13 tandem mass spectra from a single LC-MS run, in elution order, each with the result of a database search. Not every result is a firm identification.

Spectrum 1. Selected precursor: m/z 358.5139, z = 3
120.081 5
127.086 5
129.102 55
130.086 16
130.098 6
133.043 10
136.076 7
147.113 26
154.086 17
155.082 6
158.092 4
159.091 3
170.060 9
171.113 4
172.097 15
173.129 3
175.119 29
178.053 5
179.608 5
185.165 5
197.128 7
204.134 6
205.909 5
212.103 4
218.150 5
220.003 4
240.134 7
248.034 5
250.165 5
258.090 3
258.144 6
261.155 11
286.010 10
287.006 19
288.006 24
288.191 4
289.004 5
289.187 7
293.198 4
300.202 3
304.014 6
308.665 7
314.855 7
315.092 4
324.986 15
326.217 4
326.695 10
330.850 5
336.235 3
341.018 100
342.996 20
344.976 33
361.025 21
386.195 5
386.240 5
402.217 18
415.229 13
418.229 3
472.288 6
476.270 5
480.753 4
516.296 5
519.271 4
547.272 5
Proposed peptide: KC(cam)LPC(cam)GPGGK, probability 0.90
Chemical formula: C44H76N14O13S2
Calculated mass: 1072.5158 Da
Backbone bonds with an ion: 6 of 9
From protein: Oxytocin-neurophysin 1 (OXT, P01178)
Protein positions: 40-49
Assigned peaks: {"y1": 147.113, "y2": 204.134, "y3": 261.155, "y4(2+)": 179.608, "y5": 415.229, "b3": 402.217, "y1-H2O": 129.102, "y1-NH3": 130.086, "imm C(cam)": 133.043}

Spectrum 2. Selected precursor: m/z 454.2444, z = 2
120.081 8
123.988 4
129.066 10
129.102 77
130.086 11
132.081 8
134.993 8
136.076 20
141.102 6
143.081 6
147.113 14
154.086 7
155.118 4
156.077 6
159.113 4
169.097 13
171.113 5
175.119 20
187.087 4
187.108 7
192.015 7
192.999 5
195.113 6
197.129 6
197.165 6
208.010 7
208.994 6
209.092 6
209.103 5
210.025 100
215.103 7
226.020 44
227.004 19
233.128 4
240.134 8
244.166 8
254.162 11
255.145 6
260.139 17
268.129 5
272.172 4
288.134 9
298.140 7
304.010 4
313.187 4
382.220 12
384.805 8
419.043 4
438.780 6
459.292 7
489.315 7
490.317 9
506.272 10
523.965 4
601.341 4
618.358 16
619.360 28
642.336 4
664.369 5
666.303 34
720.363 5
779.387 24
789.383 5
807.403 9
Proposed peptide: KLC(cam)AYPR, probability 0.99
Chemical formula: C40H66N12O10S
Calculated mass: 906.4746 Da
Backbone bonds with an ion: 5 of 6
From protein: Testis-expressed protein 264 (TEX264, Q9Y6I9)
Protein positions: 163-169
Assigned peaks: {"y1": 175.119, "y2": 272.172, "y4": 506.272, "y5": 666.303, "y6": 779.387, "y2-H2O": 254.162, "y2-NH3": 255.145, "imm Y": 136.076}

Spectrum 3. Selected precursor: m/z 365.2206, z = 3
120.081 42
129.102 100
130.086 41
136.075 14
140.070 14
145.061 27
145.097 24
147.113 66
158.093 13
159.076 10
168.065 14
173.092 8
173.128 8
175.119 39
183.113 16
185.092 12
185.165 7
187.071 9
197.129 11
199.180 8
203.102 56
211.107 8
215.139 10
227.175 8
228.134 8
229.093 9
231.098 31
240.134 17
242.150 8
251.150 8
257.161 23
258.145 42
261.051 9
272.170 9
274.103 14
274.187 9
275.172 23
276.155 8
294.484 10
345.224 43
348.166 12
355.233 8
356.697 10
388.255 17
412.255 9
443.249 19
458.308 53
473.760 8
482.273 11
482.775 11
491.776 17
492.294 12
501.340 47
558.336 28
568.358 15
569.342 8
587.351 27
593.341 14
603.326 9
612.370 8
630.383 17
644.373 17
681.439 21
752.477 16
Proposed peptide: LNNAIRPPAK, probability 0.99
Chemical formula: C48H84N16O13
Calculated mass: 1092.6404 Da
Backbone bonds with an ion: 6 of 9
From protein: Phosphatidylinositol-3,5-bisphosphate 3-phosphatase MTMR3 (MTMR3, Q13615)
Protein positions: 114-123
Assigned peaks: {"y1": 147.113, "y4": 412.255, "y5": 568.358, "y6": 681.439, "y7": 752.477, "b2": 228.134, "y1-H2O": 129.102, "y1-NH3": 130.086, "y9-NH3(2+)": 482.273, "b2-NH3": 211.107, "y9-NH3(2+) iso1": 482.775}

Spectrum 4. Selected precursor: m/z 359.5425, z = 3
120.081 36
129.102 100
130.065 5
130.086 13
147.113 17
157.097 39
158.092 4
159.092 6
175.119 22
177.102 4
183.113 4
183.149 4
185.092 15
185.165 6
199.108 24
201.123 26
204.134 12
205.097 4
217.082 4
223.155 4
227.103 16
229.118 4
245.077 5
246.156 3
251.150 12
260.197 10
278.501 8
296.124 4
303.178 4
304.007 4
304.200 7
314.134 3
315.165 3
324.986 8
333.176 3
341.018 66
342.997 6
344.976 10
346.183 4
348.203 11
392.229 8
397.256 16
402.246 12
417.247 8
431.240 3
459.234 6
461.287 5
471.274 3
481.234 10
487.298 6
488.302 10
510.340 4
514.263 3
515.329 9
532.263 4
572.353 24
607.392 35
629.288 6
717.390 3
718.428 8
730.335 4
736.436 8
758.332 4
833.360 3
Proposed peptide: GVSPEPIHLK, probability 0.99
Chemical formula: C49H81N13O14
Calculated mass: 1075.6026 Da
Backbone bonds with an ion: 8 of 9
From protein: Dynamin-1-like protein (DNM1L, O00429)
Protein positions: 124-133
Assigned peaks: {"y1": 147.113, "y2": 260.197, "y3": 397.256, "y4": 510.340, "y5": 607.392, "y5(2+)": 304.200, "y6": 736.436, "y7(2+)": 417.247, "y7(3+)": 278.501, "b2": 157.097, "y1-NH3": 130.086, "y6-H2O": 718.428, "a2": 129.102, "internal SPE-H2O": 296.124, "internal SPE": 314.134, "internal PIH": 348.203, "internal PIHL": 461.287}

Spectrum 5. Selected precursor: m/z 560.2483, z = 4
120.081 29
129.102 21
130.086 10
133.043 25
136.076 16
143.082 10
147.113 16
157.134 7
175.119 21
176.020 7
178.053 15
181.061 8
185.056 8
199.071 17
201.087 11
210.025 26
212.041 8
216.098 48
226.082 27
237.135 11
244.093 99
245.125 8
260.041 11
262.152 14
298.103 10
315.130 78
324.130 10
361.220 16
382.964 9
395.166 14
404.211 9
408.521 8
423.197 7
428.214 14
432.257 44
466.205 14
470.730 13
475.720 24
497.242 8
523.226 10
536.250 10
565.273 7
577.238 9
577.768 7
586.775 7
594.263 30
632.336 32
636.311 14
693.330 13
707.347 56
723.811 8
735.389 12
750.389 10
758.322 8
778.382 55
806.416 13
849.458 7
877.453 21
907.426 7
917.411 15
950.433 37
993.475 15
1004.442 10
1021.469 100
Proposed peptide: PKHEFSVDMTC(cam)GGC(cam)AEAVSR, probability 0.90
Chemical formula: C91H144N28O32S3
Calculated mass: 2236.9664 Da
Backbone bonds with an ion: 9 of 19
From protein: Copper transport protein ATOX1 (ATOX1, O00244)
Protein positions: 2-21
Assigned peaks: {"y1": 175.119, "y2": 262.152, "y3": 361.220, "y4": 432.257, "y6": 632.336, "b8(2+)": 470.730, "b9(2+)": 536.250, "b10(2+)": 586.775, "b13(2+)": 723.811, "y2-NH3": 245.125, "b7-H2O(2+)": 404.211, "b10-H2O(2+)": 577.768, "imm F": 120.081, "imm C(cam)": 133.043}

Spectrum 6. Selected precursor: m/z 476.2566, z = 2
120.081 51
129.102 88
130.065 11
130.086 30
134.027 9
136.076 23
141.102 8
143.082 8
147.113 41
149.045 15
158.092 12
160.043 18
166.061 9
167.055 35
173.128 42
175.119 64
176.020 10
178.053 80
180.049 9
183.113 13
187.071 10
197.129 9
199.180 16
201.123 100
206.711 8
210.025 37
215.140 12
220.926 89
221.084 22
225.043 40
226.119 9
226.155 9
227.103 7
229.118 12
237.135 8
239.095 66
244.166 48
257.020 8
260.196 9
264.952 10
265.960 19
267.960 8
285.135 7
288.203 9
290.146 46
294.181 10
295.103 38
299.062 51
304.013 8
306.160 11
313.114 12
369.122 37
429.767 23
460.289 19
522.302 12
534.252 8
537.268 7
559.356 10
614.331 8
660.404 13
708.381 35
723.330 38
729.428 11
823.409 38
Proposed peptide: KDWSLFR, probability 0.90
Chemical formula: C45H66N12O11
Calculated mass: 950.4974 Da
Backbone bonds with an ion: 4 of 6
From protein: GPI-anchor transamidase component PIGT (PIGT, Q969N2)
Protein positions: 256-262
Assigned peaks: {"y1": 175.119, "y4": 522.302, "y5": 708.381, "y6": 823.409, "y1-NH3": 158.092, "b2-H2O": 226.119, "b2-NH3": 227.103, "imm F": 120.081}

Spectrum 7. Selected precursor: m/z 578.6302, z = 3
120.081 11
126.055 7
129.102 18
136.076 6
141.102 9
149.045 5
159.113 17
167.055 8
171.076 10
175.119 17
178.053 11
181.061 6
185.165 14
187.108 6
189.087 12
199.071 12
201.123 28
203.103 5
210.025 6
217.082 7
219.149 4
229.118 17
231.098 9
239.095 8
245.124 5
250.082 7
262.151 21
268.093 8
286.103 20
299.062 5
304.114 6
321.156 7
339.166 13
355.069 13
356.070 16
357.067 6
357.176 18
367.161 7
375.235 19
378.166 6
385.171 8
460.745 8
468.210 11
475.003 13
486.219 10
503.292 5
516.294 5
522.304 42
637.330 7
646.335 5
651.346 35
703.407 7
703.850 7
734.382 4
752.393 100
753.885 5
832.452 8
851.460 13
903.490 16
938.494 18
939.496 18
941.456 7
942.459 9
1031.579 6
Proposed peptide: VEVDMEKAESLQVTR, probability 0.99
Chemical formula: C72H124N20O27S
Calculated mass: 1732.8665 Da
Backbone bonds with an ion: 10 of 14
From protein: Vesicle-fusing ATPase (NSF, P46459)
Protein positions: 463-477
Assigned peaks: {"y1": 175.119, "y3": 375.235, "y4": 503.292, "y6": 703.407, "y7": 832.452, "y8": 903.490, "y9": 1031.579, "y9(2+)": 516.294, "y11(2+)": 646.335, "y12(2+)": 703.850, "b2": 229.118, "y11-H2O(2+)": 637.330, "a2": 201.123}
Apparently also in the isolation window: ESSVTEFISR (2+), giving b2 217.082, y2 262.151, b3 304.114, y4 522.304, y5 651.346, y6 752.393, y7 851.460, y8 938.494

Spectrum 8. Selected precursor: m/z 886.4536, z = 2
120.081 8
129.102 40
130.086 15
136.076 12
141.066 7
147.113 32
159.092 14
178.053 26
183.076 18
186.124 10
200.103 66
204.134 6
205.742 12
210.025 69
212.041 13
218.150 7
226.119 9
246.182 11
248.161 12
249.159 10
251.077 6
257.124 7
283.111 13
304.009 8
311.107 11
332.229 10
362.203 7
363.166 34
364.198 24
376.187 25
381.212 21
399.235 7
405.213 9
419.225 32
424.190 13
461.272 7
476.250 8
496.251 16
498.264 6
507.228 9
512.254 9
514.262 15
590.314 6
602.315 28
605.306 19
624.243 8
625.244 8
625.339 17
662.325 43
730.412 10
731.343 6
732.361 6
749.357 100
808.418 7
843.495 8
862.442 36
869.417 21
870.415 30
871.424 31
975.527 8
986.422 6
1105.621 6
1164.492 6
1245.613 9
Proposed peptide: M(ox)YLNEYVLKPATEGK, probability 0.90
Chemical formula: C80H126N18O25S
Calculated mass: 1770.8862 Da
Backbone bonds with an ion: 8 of 14
From protein: ATPase family AAA domain-containing protein 3C (ATAD3C, Q5T2N8)
Protein positions: 312-326
Assigned peaks: {"y1": 147.113, "y2": 204.134, "y6": 602.315, "y7": 730.412, "y8": 843.495, "y10": 1105.621, "b2": 311.107, "b3": 424.190, "y1-H2O": 129.102, "y1-NH3": 130.086, "y2-H2O": 186.124, "a2": 283.111, "imm Y": 136.076}

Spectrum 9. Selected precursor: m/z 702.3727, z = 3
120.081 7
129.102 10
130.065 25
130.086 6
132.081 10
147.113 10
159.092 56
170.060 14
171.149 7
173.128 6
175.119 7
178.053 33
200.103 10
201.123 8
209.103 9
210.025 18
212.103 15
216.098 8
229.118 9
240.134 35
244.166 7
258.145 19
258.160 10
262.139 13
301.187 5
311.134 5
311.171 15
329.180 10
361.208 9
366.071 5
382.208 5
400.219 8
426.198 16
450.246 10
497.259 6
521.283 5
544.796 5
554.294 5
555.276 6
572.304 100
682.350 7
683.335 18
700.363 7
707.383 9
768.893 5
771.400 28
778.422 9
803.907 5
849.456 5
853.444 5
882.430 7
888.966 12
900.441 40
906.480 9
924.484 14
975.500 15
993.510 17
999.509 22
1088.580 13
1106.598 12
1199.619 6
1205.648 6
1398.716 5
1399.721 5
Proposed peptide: GSLAAVAHAQSLVEAQPNVDK, probability 0.99
Chemical formula: C90H149N27O31
Calculated mass: 2104.0913 Da
Backbone bonds with an ion: 16 of 20
From protein: 2-oxoglutarate dehydrogenase complex component E1 (OGDH, Q02218)
Protein positions: 102-122
Assigned peaks: {"y1": 147.113, "y2": 262.139, "y3": 361.208, "y5": 572.304, "y6": 700.363, "y7": 771.400, "y8": 900.441, "y9": 999.509, "y11": 1199.619, "y13": 1398.716, "y15(2+)": 803.907, "y16(2+)": 853.444, "y17(2+)": 888.966, "y18(2+)": 924.484, "b3": 258.145, "b4": 329.180, "b5": 400.219, "b8": 707.383, "b9": 778.422, "b10": 906.480, "b11": 993.510, "b11(2+)": 497.259, "b12": 1106.598, "y1-H2O": 129.102, "y1-NH3": 130.086, "y5-H2O": 554.294, "y5-NH3": 555.276, "y6-H2O": 682.350, "y6-NH3": 683.335, "y8-H2O": 882.430, "b3-H2O": 240.134, "b4-H2O": 311.171, "b5-H2O": 382.208, "b11-H2O": 975.500, "b12-H2O": 1088.580, "b12-H2O(2+)": 544.796, "a4": 301.187, "internal SL-CO": 173.128, "internal AQ": 200.103, "internal SL": 201.123, "internal AH": 209.103, "internal PN": 212.103, "internal QS": 216.098, "internal VE": 229.118, "internal EAQP": 426.198, "y13 iso1": 1399.721}

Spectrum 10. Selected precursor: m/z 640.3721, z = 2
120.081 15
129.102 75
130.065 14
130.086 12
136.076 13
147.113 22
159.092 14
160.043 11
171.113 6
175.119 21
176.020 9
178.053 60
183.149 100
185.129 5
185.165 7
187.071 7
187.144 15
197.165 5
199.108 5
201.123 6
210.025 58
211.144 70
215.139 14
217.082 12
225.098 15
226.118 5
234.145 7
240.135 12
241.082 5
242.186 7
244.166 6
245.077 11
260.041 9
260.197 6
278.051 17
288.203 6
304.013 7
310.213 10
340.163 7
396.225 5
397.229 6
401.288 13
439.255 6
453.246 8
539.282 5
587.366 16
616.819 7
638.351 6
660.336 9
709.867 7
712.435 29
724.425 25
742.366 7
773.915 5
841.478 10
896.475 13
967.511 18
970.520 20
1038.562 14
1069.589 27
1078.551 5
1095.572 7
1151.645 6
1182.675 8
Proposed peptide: PLVEEPQNLIK, probability 0.90
Chemical formula: C58H98N14O18
Calculated mass: 1278.7184 Da
Backbone bonds with an ion: 7 of 10
Assigned peaks: {"y1": 147.113, "y2": 260.197, "y6": 712.435, "y7": 841.478, "y8": 970.520, "y9": 1069.589, "y10": 1182.675, "b2": 211.144, "b3": 310.213, "b4": 439.255, "y1-H2O": 129.102, "y1-NH3": 130.086, "y2-H2O": 242.186, "a2": 183.149, "internal PQN": 340.163, "internal PQNL": 453.246}

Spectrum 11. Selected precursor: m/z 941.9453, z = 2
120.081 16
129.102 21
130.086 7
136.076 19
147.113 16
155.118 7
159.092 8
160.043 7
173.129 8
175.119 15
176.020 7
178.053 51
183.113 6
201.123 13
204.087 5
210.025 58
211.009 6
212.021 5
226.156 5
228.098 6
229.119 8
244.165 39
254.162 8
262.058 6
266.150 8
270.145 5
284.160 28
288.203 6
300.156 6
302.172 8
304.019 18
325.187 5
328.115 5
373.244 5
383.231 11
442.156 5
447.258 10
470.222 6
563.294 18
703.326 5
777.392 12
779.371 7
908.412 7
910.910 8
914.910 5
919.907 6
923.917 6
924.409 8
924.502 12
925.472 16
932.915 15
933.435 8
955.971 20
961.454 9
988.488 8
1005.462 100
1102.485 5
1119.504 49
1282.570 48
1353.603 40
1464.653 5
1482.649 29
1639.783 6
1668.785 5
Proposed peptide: LSTVEAYNPETDTWTR, probability 0.99
Chemical formula: C82H123N21O30
Calculated mass: 1881.8745 Da
Backbone bonds with an ion: 11 of 15
From protein: Kelch-like protein 18 (KLHL18, O94889)
Protein positions: 350-365
Assigned peaks: {"y1": 175.119, "y4": 563.294, "y6": 779.371, "y7": 908.412, "y8": 1005.462, "y9": 1119.504, "y10": 1282.570, "y11": 1353.603, "y12": 1482.649, "b2": 201.123, "b3": 302.172, "y9-NH3": 1102.485, "y12-H2O": 1464.653, "b2-H2O": 183.113, "b3-H2O": 284.160, "b4-H2O": 383.231, "a2": 173.129, "p-NH3(2+)": 933.435, "internal VE": 229.119, "internal VEA": 300.156, "imm Y": 136.076, "imm W": 159.092}

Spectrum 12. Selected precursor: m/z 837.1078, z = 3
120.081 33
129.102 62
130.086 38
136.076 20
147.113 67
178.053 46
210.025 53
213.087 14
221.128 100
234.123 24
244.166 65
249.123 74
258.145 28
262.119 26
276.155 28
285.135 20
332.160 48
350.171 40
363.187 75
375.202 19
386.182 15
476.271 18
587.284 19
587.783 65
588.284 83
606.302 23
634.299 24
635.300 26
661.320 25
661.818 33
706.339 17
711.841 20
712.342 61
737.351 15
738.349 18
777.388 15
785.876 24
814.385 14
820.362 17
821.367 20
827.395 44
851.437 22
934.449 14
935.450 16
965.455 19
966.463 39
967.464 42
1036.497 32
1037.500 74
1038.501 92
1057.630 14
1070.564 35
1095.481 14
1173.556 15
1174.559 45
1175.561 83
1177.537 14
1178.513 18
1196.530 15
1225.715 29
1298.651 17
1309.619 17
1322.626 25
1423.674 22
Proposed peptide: LPDYKPYPM(ox)YPATTSLVNVVPK, probability 0.60
Assigned peaks: {"y1": 147.113, "y2": 244.166, "y10": 1057.630, "y12": 1225.715, "y1-H2O": 129.102, "y1-NH3": 130.086, "b10-NH3(2+)": 634.299, "imm Y": 136.076}

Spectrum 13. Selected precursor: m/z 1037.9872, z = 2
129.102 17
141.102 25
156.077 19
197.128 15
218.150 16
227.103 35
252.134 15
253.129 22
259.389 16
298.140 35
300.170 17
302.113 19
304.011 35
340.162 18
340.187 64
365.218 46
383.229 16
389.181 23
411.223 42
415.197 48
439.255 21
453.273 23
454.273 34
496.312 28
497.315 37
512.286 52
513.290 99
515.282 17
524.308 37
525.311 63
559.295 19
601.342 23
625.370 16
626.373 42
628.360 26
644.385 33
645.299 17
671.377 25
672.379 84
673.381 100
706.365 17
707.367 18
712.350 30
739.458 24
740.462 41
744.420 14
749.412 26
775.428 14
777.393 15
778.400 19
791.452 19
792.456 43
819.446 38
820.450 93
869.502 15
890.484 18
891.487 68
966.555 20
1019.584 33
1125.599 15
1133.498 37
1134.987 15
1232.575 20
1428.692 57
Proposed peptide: IWDMTPVVGC(cam)SLATGFSPH, probability 0.90
Chemical formula: C93H139N23O27S2
Calculated mass: 2073.9652 Da
Backbone bonds with an ion: 9 of 18
From protein: WD repeat and FYVE domain-containing protein 1 (WDFY1, Q8IWB7)
Protein positions: 392-410
Assigned peaks: {"y1": 156.077, "y2": 253.129, "y3": 340.162, "y6": 645.299, "y11": 1133.498, "y12": 1232.575, "y14": 1428.692, "b2": 300.170, "b3": 415.197}

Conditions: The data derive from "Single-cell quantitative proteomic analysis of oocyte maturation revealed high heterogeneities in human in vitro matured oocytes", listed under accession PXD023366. The sample derives from Homo sapiens. Experimental condition: material: oocyte (single cell); time: metaphase II; treatment: in vitro maturation. The proteins were cleaved with trypsin. The measurements used Q Exactive HF as the mass spectrometer and HCD for fragmentation.